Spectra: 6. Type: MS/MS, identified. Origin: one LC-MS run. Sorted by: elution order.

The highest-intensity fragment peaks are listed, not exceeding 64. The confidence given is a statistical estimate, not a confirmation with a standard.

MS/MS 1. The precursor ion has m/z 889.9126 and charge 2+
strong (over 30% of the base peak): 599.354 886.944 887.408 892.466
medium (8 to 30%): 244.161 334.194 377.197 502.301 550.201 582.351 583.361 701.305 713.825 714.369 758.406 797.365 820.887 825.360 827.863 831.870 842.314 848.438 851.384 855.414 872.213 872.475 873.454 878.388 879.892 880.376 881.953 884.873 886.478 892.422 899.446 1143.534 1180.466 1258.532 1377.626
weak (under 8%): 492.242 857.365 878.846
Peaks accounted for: 502.301 -> y4+; 599.354 -> y5+; 714.369 -> y6+; 899.446 -> y8+; 1143.534 -> y10+; 1258.532 -> y11+; 797.365 -> y14++; 880.376 -> b8+; 1180.466 -> b11+
What it could be:
- GKFTSDEDNADPEVVR	90%
Mass error: -0.7 ppm; Backbone bonds with an ion: 7 of 15; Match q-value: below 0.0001; Order taken from the database: G1-K2, F3-S5, E7-D8, N9-A10, E13-R16

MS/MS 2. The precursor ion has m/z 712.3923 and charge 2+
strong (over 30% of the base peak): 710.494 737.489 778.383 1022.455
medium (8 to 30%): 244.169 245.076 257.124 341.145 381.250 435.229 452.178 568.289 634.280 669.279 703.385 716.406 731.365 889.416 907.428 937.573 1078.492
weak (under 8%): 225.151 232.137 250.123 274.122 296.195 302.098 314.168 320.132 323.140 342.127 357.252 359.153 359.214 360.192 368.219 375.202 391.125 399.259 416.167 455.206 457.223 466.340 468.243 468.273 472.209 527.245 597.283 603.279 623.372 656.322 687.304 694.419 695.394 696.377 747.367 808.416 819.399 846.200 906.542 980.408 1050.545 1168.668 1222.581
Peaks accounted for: 244.169 -> y2+; 357.252 -> y3+; 737.489 -> y7+; 937.573 -> y9+; 257.124 -> b2+; 687.304 -> b6+; 341.145 -> b3-NH3+; 669.279 -> b6-H2O+; 703.385 -> parent-H2O++
What it could be:
- QQTEAEPLGLLPK	90%
Mass error: -1.3 ppm; Backbone bonds with an ion: 5 of 12; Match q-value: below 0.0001; Order taken from the database: T3-E4, A5-E6, P7-L10, P12-K13

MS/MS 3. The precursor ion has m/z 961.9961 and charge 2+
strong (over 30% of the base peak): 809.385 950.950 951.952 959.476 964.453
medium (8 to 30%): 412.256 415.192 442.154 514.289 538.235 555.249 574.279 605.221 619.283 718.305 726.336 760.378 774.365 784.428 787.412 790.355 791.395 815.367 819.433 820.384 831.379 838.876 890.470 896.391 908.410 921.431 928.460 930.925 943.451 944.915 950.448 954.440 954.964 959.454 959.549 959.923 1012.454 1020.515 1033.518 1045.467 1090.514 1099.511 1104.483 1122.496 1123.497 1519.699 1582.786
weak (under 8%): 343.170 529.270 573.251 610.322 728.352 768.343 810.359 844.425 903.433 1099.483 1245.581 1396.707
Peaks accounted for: 819.433 -> y7+; 890.470 -> y8+; 1396.707 -> y12+; 1582.786 -> y14+; 412.256 -> b5+; 791.395 -> b8+; 1033.518 -> b10+; 610.322 -> b7-H2O+
What it could be:
- AGLVADTYLEATSVTHFK	90%
Mass error: -0.5 ppm; Backbone bonds with an ion: 6 of 17; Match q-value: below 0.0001; Order taken from the database: A1-V4, T7-Y8, L9-E10, T12-K18

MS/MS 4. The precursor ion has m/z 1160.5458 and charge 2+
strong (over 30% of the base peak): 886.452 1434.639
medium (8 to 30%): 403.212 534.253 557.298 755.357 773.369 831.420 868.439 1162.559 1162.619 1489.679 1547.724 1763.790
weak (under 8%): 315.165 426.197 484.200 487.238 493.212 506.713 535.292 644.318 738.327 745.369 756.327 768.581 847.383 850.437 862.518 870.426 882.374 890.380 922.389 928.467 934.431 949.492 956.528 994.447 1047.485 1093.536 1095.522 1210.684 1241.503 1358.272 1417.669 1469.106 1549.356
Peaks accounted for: 403.212 -> y3+; 534.253 -> y4+; 831.420 -> y7+; 1434.639 -> y12+; 1547.724 -> y13+; 1763.790 -> y15+; 315.165 -> b3+; 557.298 -> b5+; 644.318 -> b6+; 773.369 -> b7+; 886.452 -> b8+; 1489.679 -> b13+; 994.447 -> y17-H2O++; 426.197 -> b4-H2O+; 755.357 -> b7-H2O+; 868.439 -> b8-H2O+; 745.369 -> a7+
What it could be:
- NISELSEIPDEDFPSIMPMR	90%
Mass error: +0.3 ppm; Backbone bonds with an ion: 8 of 19; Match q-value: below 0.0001; Order taken from the database: N1-S3, E4-L5, P9-F13, P14-I16, P18-R20

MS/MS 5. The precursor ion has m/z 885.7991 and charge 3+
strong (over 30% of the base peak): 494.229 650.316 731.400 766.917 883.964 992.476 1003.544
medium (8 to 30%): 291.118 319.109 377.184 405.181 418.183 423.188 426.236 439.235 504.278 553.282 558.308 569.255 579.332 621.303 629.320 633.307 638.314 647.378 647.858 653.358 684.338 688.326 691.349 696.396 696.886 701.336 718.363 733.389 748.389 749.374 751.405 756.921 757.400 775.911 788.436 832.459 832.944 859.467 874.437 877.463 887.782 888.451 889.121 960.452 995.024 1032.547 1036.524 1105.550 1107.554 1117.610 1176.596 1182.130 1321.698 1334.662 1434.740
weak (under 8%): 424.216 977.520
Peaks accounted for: 423.188 -> y3+; 494.229 -> y4+; 650.316 -> y6+; 749.374 -> y7+; 992.476 -> y9+; 1105.550 -> y10+; 553.282 -> y10++; 1176.596 -> y11+; 1334.662 -> y13+; 696.886 -> b13++; 775.911 -> b15++; 832.459 -> b16++; 1003.544 -> b19++; 405.181 -> y3-H2O+; 579.332 -> b6-H2O+; 731.400 -> b14-H2O++; 766.917 -> b15-H2O++; 995.024 -> b19-NH3++; 377.184 -> int(FASA)
What it could be:
- QLVAQGHVLDLFASALDQVGVAEM(ox)K	90%
Mass error: +0.6 ppm; Backbone bonds with an ion: 9 of 24; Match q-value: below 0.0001; Order taken from the database: Q1-F12, D17-Q18, G20-V21, E23-K25

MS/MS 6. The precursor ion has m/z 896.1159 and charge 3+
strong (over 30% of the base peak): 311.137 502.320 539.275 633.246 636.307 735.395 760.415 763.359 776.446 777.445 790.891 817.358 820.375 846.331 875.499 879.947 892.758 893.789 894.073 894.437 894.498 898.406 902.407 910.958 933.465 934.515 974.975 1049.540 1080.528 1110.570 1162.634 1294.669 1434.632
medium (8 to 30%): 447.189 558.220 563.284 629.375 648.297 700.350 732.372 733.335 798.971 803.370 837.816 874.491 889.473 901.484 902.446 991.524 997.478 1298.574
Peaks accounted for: 629.375 -> y5+; 776.446 -> y6+; 934.515 -> y8+; 1049.540 -> y9+; 1162.634 -> y10+; 820.375 -> b7+; 933.465 -> b8+; 1080.528 -> b9+; 1294.669 -> b11+; 803.370 -> b7-NH3+
What it could be:
- KQVSDFDLFTLDDIDSAFQNVIR	90%
Mass error: -1.0 ppm; Backbone bonds with an ion: 9 of 22; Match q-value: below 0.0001; Order taken from the database: K1-D7, T10-L11, S16-A17, Q19-R23

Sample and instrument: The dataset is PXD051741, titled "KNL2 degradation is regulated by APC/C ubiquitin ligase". The sample is from Arabidopsis thaliana. Sample conditions: extract: IgG bead affinity purification, in-gel tryptic digest. Digestion protease: trypsin. Measured on maXis.